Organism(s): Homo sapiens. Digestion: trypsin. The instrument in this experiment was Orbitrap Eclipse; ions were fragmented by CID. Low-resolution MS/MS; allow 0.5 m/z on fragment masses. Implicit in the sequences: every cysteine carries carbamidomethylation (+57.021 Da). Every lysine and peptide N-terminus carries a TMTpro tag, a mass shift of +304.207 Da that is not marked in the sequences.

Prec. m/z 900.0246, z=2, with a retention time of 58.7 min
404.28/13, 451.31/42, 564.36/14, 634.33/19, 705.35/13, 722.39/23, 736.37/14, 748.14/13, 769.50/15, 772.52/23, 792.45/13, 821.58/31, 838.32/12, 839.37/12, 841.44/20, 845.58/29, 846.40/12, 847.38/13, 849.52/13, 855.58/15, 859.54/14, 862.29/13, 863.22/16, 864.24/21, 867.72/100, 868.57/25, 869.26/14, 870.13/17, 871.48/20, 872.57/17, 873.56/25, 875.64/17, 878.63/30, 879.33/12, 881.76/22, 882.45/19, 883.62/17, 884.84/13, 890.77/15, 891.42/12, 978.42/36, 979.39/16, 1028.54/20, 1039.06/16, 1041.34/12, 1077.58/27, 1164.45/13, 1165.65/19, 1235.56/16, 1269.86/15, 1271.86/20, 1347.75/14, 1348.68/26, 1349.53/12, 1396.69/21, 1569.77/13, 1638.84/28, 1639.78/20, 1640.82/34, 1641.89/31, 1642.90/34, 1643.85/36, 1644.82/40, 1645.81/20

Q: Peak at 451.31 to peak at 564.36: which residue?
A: Gap: 113.05 | Match: leucine or isoleucine (L/I) | Residue mass: 113.08

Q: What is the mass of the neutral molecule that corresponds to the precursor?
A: Mass (neutral) 1798.035 Da, computed as (m/z − 1.00728) × 2.

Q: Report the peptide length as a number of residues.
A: 12 amino acid residues.

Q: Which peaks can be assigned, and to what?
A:
  451.31 y1
  564.36 y2
  634.33 b3
  705.35 b4
  722.39 y4
  792.45 b5
  821.58 y5
  978.42 b7
  979.39 b7+i
  1077.58 b8
  1164.45 b9
  1165.65 y9
  1235.56 b10
  1348.68 b11
  1349.53 b11+i

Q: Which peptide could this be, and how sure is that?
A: SIEASADVSALK (99%)

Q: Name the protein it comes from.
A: Protein AHNAK2 (AHNAK2, Q8IVF2), residues 2336 to 2347.